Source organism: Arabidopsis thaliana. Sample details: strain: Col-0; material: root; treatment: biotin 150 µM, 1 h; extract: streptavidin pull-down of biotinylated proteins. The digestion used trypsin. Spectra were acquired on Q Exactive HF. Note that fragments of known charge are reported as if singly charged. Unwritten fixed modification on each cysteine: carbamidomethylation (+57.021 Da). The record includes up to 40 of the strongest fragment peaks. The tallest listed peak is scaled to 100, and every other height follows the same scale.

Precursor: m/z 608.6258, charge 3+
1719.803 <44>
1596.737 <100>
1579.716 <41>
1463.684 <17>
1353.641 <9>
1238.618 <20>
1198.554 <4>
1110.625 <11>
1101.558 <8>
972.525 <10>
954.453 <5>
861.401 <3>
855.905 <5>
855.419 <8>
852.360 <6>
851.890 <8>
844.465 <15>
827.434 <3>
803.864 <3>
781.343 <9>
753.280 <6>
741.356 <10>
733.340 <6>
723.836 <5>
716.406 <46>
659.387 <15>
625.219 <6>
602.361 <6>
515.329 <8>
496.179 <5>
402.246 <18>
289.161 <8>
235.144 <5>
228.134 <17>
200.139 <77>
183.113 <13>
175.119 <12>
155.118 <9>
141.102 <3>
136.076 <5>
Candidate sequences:
1. NLDQDHEQQGGSILNR - confident
PTMs: none
Calculated monoisotopic mass: 1822.8558 Da
Share of listed intensity explained: 75%
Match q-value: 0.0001
Order not shown by the fragments: none
Ions assigned:
175.12: y1+
200.14: a2+
228.13: b2+
289.16: y2+
402.25: y3+
496.18: DQDH internal
515.33: y4+
602.36: y5+
659.39: y6+
716.41: y7+
741.36: y13++
827.43: y8-NH3+
844.47: y8+
852.36: b7+
855.42: y15++
972.53: y9+
1101.56: y10+
1238.62: y11+
1353.64: y12+
1463.68: y13-H2O+
1579.72: y14-NH3+
1596.74: y14+